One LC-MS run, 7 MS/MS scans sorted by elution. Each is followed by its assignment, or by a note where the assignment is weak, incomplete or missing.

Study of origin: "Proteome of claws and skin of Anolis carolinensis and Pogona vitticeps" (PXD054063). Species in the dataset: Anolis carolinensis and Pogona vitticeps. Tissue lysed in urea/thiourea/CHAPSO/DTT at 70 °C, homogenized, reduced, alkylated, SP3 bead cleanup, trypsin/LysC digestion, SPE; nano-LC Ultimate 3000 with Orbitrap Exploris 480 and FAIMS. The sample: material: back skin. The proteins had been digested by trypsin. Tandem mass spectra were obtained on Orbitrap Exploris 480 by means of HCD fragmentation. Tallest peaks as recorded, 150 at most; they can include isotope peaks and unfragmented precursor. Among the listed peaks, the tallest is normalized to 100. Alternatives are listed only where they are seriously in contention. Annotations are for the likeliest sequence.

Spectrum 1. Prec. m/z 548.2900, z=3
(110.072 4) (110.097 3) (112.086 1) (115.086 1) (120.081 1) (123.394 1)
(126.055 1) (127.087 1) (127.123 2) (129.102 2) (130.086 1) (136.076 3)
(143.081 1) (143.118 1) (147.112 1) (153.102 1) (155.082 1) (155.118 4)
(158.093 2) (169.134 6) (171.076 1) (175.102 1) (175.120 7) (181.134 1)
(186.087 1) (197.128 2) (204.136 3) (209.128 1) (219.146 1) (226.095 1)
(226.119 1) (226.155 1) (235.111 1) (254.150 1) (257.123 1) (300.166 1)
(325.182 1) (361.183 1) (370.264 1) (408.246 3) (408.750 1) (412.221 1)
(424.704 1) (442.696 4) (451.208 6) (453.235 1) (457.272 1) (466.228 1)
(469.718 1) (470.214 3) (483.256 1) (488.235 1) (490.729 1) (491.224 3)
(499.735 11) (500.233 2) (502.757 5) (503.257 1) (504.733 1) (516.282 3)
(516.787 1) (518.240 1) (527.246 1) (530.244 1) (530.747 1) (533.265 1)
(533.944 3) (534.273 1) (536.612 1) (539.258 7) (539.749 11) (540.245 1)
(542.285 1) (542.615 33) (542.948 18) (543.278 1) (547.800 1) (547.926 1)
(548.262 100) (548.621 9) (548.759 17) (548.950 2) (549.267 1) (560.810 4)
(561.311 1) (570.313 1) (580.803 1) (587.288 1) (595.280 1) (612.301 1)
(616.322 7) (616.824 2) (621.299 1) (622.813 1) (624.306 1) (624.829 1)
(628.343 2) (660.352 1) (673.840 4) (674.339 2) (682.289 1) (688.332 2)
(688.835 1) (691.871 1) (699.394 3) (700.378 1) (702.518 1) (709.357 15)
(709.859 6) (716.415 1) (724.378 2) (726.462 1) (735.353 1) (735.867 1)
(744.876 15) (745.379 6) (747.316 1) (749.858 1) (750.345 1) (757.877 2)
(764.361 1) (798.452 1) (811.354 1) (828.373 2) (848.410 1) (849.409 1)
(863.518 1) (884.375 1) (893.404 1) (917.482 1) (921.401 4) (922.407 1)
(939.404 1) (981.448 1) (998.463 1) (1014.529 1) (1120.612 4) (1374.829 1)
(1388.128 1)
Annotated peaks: 175.120 y1 +R, 716.415 y6, 408.246 y7^2 +V, 516.282 y9^2 +SE, 580.803 y10^2 +E, 616.322 y11^2 +A, 673.840 y12^2 +D, 709.357 y13^2 +A, 744.876 y14^2 +A, 155.118 b1 +(+26.02)-K, 226.155 b2 +A, 412.221 b4 +AD, 483.256 b5 +A, 612.301 b6 +E, 828.373 b8 +SE, 998.463 b10 +VA, 499.735 b10^2, 158.093 y1-17, 628.343 y5-17, 699.394 y6-17, 798.452 y7-17, 1014.529 y9-17, 735.867 y14-18^2, 209.128 b2-17, 466.228 b5-17, 595.280 b6-17, 811.354 b8-17, 981.448 b10-17, 490.729 b10-18^2, 491.224 b10-17^2, 127.123 a1, 542.285 prec-18^3, 542.615 prec-17^3, 115.086 int AA-28, 143.081 int AA, 112.086 imm R-17, 408.750 y7^2 isotope, 500.233 b10^2 isotope, 516.787 y9^2 isotope, 542.948 prec-17^3 isotope, 543.278 prec-17^3 2nd isotope, 616.824 y11^2 isotope, 674.339 y12^2 isotope, 709.859 y13^2 isotope, 745.379 y14^2 isotope
Top hit: (+26.02)-KAADAESEVASLNRR (confidence 0.90)

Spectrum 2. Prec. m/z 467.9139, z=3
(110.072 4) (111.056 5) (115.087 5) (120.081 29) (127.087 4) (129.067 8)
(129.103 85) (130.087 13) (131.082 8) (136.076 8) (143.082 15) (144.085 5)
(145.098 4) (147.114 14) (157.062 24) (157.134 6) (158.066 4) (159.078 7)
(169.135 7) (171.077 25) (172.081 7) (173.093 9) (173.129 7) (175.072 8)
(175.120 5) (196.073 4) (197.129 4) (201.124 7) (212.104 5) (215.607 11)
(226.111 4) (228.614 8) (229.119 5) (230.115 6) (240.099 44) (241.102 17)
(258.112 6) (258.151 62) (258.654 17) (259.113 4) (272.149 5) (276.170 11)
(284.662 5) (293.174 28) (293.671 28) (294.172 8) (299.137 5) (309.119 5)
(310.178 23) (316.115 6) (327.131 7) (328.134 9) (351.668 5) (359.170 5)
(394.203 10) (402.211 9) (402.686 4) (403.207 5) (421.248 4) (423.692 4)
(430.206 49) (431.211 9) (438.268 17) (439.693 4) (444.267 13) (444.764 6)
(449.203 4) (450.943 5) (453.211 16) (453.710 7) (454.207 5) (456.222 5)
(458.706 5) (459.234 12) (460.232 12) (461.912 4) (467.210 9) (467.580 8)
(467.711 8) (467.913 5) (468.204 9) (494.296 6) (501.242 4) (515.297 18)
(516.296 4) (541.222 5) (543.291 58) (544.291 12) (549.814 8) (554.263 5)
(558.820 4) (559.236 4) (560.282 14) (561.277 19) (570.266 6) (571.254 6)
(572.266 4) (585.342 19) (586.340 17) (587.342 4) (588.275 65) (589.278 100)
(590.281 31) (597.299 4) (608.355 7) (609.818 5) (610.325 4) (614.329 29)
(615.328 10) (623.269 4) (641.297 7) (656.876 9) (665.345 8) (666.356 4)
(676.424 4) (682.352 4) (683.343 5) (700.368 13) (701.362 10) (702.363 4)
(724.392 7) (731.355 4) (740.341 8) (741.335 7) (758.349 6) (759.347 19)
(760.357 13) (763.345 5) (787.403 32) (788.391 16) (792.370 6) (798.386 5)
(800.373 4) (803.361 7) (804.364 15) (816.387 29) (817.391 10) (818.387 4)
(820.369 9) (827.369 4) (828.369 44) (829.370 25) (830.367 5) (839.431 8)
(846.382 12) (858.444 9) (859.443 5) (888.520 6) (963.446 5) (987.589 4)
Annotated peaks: 147.114 y1 +K, 310.178 y2 +Y, 438.268 y3 +K, 585.342 y4 +F, 293.174 y4^2, 700.368 y5 +D, 787.403 y6 +S, 394.203 y6^2, 858.444 y7 +A, 665.345 y11^2, 159.078 b2 +AS, 430.206 b4 +RD, 215.607 b4^2, 543.291 b5 +I, 272.149 b5^2, 614.329 b6 +A, 701.362 b7 +S, 816.387 b8 +D, 129.103 y1-18, 130.087 y1-17, 421.248 y3-17, 284.662 y4-17^2, 682.352 y5-18, 597.299 b6-17, 683.343 b7-18, 798.386 b8-18, 131.082 a2, 402.211 a4, 515.297 a5, 788.391 a8, 467.580 prec^3, 359.170 int SRD, 554.263 int DFKY, 120.081 imm F, 136.076 imm Y, 431.211 b4 isotope, 467.913 prec^3 isotope, 516.296 a5 isotope, 544.291 b5 isotope, 586.340 y4 isotope, 587.342 y4 2nd isotope, 615.328 b6 isotope, 702.363 b7 isotope, 817.391 b8 isotope, 818.387 b8 2nd isotope, 859.443 y7 isotope
Top hit: ASRDIASDFKYK as its M+1 isotope (confidence 0.99)

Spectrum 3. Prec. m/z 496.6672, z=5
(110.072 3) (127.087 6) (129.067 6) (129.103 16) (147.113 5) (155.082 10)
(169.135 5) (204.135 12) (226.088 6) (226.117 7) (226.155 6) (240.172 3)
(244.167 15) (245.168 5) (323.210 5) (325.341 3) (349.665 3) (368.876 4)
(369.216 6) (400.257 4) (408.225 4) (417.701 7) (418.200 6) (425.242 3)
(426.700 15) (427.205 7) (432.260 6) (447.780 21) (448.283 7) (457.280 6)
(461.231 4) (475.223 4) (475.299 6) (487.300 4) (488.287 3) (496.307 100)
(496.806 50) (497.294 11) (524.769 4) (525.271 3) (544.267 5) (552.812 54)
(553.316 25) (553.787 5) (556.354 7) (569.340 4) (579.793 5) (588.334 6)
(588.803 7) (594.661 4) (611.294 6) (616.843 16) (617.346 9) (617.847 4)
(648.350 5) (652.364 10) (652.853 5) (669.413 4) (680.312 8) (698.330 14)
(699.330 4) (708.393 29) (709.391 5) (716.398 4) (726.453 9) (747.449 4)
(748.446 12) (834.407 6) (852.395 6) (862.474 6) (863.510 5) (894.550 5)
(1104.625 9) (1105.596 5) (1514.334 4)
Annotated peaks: 147.113 y1 +K, 204.135 y2 +G, 400.257 y4 +PV, 457.280 y5 +G, 726.453 y8 +GIV, 863.510 y9 +H, 432.260 y9^2, 708.393 y17^2, 129.103 y1-18, 110.072 imm H
Top hit: GERGAPGSPGPVGAAGAPGAHGIVGPVGK as its M+2 isotope (confidence 0.90)

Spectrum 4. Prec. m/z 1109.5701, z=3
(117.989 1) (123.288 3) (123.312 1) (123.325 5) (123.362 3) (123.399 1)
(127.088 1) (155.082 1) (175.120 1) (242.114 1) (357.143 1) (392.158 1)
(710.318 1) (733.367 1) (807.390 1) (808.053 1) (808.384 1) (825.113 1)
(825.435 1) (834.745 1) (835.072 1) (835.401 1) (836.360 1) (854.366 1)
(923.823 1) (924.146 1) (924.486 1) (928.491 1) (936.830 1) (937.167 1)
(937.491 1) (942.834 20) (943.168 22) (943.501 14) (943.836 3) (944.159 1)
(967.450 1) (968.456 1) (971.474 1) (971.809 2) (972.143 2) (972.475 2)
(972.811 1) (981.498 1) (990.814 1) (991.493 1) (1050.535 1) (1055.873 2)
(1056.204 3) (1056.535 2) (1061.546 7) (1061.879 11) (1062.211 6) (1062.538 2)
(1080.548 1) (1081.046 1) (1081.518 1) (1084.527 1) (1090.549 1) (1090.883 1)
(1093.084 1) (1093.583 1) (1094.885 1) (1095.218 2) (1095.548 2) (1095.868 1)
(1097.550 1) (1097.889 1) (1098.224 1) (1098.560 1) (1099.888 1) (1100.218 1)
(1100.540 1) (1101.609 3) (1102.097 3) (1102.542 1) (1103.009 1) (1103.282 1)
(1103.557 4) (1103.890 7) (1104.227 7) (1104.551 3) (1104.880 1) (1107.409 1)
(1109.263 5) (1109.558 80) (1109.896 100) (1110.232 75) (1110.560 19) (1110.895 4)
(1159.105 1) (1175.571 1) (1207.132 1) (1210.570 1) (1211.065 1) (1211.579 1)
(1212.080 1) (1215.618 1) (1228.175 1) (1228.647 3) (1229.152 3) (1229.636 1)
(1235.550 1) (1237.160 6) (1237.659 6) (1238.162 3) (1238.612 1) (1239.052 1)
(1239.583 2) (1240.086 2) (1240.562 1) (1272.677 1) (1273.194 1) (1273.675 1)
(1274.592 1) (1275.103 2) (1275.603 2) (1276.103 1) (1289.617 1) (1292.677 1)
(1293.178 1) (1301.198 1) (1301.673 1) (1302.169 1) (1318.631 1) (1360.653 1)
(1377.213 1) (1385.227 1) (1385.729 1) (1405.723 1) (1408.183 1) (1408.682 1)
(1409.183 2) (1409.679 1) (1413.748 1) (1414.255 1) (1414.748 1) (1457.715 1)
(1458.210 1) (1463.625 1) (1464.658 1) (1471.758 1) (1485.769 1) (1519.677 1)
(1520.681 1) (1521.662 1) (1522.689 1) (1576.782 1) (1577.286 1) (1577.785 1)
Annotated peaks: 175.120 y1 +R, 928.491 y8, 1101.609 y22^2, 1237.160 y25^2 +P(+15.99)GT, 1272.677 y26^2 +A, 1301.198 y27^2 +G, 1385.227 y29^2 +PA, 1413.748 y30^2 +G, 1061.546 y34^3, 1090.549 y35^3 +S, 242.114 b3 +GSP, 854.366 b11, 1576.782 b35^2, 1093.084 y22-17^2, 1228.647 y25-17^2, 1292.677 y27-17^2, 836.360 b11-18, 1103.557 prec-18^3, 1109.558 prec^3, 357.143 int PGSD, 1061.879 y34^3 isotope, 1062.211 y34^3 2nd isotope, 1062.538 y34^3 3rd isotope, 1090.883 y35^3 isotope, 1093.583 y22-17^2 isotope, 1103.890 prec-18^3 isotope, 1104.227 prec-18^3 2nd isotope, 1109.896 prec^3 isotope, 1110.232 prec^3 2nd isotope, 1110.560 prec^3 3rd isotope, 1229.152 y25-17^2 isotope, 1237.659 y25^2 isotope, 1238.162 y25^2 2nd isotope, 1293.178 y27-17^2 isotope, 1385.729 y29^2 isotope, 1414.255 y30^2 isotope, 1414.748 y30^2 2nd isotope, 1577.286 b35^2 isotope, 1577.785 b35^2 2nd isotope
Top hit: GSPGSDGPAGAP(+15.99)GTPGPQGIAGQRGVVGLP(+15.99)GQRGER (confidence 0.25) or GSPGSDGPAGAP(+15.99)GTP(+15.99)GPQGIAGQRGVVGLPGQRGER (confidence 0.10)

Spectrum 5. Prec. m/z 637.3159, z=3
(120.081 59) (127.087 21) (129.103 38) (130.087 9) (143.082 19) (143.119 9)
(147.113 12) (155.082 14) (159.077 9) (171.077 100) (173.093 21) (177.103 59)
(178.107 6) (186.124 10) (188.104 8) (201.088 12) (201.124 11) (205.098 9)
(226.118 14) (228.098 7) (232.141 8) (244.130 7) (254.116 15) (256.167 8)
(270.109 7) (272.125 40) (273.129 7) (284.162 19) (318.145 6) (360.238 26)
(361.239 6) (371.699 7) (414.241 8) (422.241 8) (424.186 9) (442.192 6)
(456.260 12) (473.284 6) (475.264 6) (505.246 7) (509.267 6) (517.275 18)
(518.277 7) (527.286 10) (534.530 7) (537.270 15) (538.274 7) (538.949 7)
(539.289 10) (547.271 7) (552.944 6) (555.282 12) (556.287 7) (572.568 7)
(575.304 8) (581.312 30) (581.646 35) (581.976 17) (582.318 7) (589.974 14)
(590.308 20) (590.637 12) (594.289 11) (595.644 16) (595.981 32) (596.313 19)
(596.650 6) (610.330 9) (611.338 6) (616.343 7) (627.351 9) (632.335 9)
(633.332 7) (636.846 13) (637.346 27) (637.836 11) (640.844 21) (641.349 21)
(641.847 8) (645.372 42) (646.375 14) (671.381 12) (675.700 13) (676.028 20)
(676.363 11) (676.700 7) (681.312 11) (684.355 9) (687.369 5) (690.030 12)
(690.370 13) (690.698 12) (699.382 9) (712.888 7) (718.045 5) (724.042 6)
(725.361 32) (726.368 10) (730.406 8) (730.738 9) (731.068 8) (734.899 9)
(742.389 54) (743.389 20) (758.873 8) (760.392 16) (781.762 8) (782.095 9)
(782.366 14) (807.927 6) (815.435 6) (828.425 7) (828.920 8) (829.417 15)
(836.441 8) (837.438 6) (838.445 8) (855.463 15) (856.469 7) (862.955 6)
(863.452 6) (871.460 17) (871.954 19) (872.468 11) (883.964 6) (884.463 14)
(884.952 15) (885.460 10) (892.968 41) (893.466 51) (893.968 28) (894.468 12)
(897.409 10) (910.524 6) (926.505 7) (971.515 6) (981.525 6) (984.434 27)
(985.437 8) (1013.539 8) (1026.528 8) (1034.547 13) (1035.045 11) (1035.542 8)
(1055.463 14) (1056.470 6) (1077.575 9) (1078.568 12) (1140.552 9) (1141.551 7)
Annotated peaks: 147.113 y1 +K, 422.241 y3 +FQ, 537.270 y4 +D, 594.289 y5 +G, 681.312 y6 +S, 782.366 y7 +T, 897.409 y8 +D, 984.434 y9 +S, 1055.463 y10 +A, 456.260 b4, 627.351 b5 +K(+43.01), 742.389 b6 +D, 371.699 b6^2, 855.463 b7 +I, 926.505 b8 +A, 1013.539 b9 +S, 129.103 y1-18, 130.087 y1-17, 610.330 b5-17, 725.361 b6-17, 838.445 b7-17, 120.081 imm F, 538.274 y4 isotope, 611.338 b5-17 isotope, 726.368 b6-17 isotope, 743.389 b6 isotope, 856.469 b7 isotope, 985.437 y9 isotope, 1056.470 y10 isotope
Top hit: RDLAK(+43.01)DIASDTSGDFQK (confidence 0.90)

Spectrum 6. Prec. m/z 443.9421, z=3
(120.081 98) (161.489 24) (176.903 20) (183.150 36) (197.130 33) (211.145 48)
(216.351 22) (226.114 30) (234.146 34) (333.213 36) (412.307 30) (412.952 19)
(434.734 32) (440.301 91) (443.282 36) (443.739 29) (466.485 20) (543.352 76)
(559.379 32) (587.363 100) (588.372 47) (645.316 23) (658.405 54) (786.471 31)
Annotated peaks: 234.146 y2 +SK, 333.213 y3 +V, 543.352 y5 +PI, 440.301 b4, 587.363 b5 +F, 658.405 b6 +A, 786.471 b7 +Q, 412.307 a4, 183.150 int PI-28, 211.145 int PI, 120.081 imm F, 588.372 b5 isotope
Top hit: RLAVFAQPIVSK as its M+1 isotope (confidence 0.99)

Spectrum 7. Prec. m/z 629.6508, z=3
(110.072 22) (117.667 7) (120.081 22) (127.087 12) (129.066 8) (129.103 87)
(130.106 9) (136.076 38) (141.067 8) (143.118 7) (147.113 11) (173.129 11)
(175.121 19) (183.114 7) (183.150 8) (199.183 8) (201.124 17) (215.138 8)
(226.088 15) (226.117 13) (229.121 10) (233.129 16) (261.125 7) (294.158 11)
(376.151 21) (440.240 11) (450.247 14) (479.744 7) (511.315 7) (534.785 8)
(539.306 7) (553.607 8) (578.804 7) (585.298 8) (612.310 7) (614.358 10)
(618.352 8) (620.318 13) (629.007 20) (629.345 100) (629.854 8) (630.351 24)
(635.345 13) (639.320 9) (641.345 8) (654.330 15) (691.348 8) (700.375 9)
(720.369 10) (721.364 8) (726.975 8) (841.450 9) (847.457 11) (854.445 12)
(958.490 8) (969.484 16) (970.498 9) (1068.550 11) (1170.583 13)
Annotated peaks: 175.121 y1 +R, 440.240 y4 +HAG, 539.306 y5 +V, 654.330 y6 +D, 854.445 y8 +SL, 969.484 y9 +D, 1068.550 y10 +V, 534.785 y10^2, 585.298 y11^2 +T, 229.121 b2 +LD, 201.124 a2, 376.151 int DPY, 110.072 imm H, 136.076 imm Y
Top hit: LDPYDLTVDSLDVHAGR as its M+1 isotope (confidence 0.99)